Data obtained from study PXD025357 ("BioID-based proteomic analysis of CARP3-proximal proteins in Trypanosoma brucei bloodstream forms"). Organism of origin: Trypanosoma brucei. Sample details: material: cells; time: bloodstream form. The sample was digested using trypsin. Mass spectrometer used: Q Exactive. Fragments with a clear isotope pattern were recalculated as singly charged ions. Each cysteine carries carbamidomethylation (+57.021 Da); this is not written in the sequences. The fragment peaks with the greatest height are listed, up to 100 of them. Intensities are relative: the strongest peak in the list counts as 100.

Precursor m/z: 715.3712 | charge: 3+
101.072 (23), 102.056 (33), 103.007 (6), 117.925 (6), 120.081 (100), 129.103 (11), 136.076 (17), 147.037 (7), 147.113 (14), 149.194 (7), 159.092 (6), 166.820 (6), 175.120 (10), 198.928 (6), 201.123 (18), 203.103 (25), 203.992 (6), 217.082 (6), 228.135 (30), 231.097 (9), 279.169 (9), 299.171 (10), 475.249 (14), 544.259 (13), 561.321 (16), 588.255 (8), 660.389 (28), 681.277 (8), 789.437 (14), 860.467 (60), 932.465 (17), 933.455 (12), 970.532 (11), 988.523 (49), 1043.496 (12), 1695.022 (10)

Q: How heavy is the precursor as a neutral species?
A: Subtract 1.00728 from the m/z and multiply the result by 3: 2143.092 Da.

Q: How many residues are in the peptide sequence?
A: The peptide has 19 residues.

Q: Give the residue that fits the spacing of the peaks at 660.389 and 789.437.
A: The separation is 129.048, consistent with glutamate (E) at residue mass 129.043.

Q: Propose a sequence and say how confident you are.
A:
  TELDEEVQVLQAEVEALTK [99%]

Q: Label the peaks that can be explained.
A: immonium Q 101.072, immonium E 102.056, y1-H2O 129.103, y1 147.113, a2 203.103, b2 231.097, y5 561.321, b5 588.255, y6 660.389, y7 789.437, y8 860.467, y9-H2O 970.532, y9 988.523, b9 1043.496

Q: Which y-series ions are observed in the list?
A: y1, y5, y6, y7, y8 and y9.

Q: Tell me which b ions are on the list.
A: b2, b5 and b9.

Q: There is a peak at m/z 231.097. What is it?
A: m/z 231.097 is assigned as b2, that is, the first 2 residues (TE), charge 1+.

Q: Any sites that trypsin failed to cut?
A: None present.